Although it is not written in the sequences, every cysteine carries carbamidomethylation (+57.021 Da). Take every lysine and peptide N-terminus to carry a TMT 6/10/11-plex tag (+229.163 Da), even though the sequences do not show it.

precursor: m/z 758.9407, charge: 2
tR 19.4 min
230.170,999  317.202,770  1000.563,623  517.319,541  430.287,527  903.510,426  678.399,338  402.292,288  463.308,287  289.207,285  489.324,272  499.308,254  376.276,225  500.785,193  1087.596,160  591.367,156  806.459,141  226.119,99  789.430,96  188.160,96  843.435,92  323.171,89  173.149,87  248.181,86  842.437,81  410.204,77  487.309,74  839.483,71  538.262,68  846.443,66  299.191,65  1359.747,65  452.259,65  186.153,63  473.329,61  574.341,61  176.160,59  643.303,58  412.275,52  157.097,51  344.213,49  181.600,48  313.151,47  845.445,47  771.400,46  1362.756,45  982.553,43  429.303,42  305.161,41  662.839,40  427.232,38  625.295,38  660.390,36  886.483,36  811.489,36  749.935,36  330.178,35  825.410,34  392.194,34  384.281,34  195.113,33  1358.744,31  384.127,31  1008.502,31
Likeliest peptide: SLSPPQSQSK
How sure: 99%
PTMs: only the fixed ones
Elemental formula: C60[13C]8H115N15[15N]2O21
Precursor mass error: +0.4 ppm
Source protein: BAR/IMD domain-containing adapter protein 2 (Baiap2, Q6GMN2)
Position in protein: 324-333
Neutral mass: 1515.867 Da
Order taken from the database: none
Matched peaks:
| m/z | ion |
|---|---|
| 195.113 | int. PP |
| 226.119 | int. PQ |
| 230.170 | whole tag |
| 289.207 | a1 |
| 313.151 | int. PQS |
| 317.202 | b1 |
| 323.171 | int. PPQ |
| 376.276 | y1 |
| 402.292 | a2 |
| 410.204 | int. SPPQ |
| 412.275 | b2-18 |
| 430.287 | b2 |
| 452.259 | y6^2+ |
| 463.308 | y2 |
| 489.324 | a3 |
| 499.308 | b3-18 |
| 500.785 | y7^2+ |
| 517.319 | b3 |
| 538.262 | int. PPQSQ |
| 574.341 | y3-17 |
| 591.367 | y3 |
| 625.295 | int. PPQSQS |
| 660.390 | y4-18 |
| 678.399 | y4 |
| 749.935 | precursor-18^2+ |
| 789.430 | y5-17 |
| 806.459 | y5 |
| 811.489 | a6 |
| 839.483 | b6 |
| 886.483 | y6-17 |
| 903.510 | y6 |
| 982.553 | y7-18 |
| 1000.563 | y7 |
| 1087.596 | y8 |

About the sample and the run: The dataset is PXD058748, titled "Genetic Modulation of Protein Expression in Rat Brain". Source species: Rattus norvegicus. Sample conditions: material: whole brain. For digestion, trypsin was used. Instrument: Orbitrap Fusion; fragmentation: HCD.